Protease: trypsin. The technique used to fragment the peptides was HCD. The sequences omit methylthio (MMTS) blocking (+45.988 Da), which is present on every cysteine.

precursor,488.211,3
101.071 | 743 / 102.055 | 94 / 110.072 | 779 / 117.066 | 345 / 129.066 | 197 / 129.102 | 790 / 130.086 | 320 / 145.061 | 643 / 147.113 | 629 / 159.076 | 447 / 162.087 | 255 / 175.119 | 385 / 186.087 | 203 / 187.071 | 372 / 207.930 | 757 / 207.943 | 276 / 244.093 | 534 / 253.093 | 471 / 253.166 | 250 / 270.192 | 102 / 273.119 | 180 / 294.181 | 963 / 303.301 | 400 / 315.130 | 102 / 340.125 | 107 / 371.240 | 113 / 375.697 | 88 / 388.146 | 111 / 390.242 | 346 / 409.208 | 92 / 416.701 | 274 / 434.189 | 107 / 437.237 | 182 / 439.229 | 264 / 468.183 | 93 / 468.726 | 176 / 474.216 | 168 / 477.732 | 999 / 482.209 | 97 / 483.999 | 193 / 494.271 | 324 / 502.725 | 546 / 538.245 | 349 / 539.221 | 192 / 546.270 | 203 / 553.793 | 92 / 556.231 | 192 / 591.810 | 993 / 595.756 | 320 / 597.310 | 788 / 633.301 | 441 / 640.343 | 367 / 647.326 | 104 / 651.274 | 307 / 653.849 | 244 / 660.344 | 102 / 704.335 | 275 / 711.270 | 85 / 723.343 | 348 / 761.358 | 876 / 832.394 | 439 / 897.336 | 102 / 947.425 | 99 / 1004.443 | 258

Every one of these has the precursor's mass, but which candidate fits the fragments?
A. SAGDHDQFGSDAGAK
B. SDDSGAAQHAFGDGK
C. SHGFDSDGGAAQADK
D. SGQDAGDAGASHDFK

SGQDAGDAGASHDFK, choice D. b and y ions matched: 4 for A, 1 for B, 4 for C and 18 for D.

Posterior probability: 99%
Fragment ions: y1 = 147.113 | y2 = 294.181 | y3 = 409.208 | y4 = 546.270 | y5 = 633.301 | y6 = 704.335 | y7 = 761.358 | y8 = 832.394 | y8^2 = 416.701 | y9 = 947.425 | y9^2 = 474.216 | y10 = 1004.443 | y10^2 = 502.725 | y11^2 = 538.245 | y12^2 = 595.756 | b2 = 145.061 | b3 = 273.119 | b4 = 388.146 | y1-H2O = 129.102 | y1-NH3 = 130.086 | y13-NH3^2 = 651.274 | a2 = 117.066 | p-H2O^3 = 482.209 | int AG = 129.066 | int AS = 159.076 | int GQ = 186.087 | int DA = 187.071 | int QD = 244.093 | int HD = 253.093 | int QDA = 315.130 | int SHD = 340.125 | Imm-Q = 101.071 | Imm-H = 110.072